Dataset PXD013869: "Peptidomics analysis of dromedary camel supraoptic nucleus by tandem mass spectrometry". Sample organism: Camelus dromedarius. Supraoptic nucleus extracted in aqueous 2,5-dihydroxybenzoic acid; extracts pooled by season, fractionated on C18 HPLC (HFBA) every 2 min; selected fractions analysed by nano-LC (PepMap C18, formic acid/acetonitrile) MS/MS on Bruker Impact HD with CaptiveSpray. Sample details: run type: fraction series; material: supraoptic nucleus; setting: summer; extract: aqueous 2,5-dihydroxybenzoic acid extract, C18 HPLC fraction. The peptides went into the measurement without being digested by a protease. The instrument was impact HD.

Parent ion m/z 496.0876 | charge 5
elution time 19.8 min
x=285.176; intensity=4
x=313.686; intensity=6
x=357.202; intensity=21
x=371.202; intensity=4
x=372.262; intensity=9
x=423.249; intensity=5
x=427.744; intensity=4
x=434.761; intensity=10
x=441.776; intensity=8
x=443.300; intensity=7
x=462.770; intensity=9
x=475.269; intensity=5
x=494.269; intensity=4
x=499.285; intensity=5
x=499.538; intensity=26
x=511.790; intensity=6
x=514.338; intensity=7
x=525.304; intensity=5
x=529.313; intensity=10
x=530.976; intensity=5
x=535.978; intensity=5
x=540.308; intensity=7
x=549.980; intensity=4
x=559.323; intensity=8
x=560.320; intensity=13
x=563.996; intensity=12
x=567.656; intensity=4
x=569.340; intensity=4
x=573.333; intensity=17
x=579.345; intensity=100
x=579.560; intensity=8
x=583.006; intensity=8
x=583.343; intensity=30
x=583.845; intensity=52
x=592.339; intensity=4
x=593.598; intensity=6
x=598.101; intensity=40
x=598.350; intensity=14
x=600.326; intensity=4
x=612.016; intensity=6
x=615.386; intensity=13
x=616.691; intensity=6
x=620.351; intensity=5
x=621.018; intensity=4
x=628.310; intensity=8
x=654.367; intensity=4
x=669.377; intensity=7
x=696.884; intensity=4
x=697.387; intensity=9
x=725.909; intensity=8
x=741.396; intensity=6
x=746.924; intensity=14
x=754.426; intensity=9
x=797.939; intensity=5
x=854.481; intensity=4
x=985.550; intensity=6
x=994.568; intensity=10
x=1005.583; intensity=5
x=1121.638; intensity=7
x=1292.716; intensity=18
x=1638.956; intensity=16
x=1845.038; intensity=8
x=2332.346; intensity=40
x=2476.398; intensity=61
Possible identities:
* SGPERTIPITREEKPAVTAAPKK - high
Modified residues: none
Elemental formula: C108H186N32O34
Calculated mass: 2475.3809 Da
Precursor error: +8.3 ppm
Matched intensity: 36%
Bonds covered: 9 of 22
Marked peaks:
y3: 372.262
y4: 443.300
y5: 514.338
y6: 615.386
y9^2+: 441.776
y15: 1638.956
y16^3+: 579.345
y21: 2332.346
b6: 628.310
b7: 741.396
b7^2+: 371.202
b14^2+: 797.939
p: 2476.398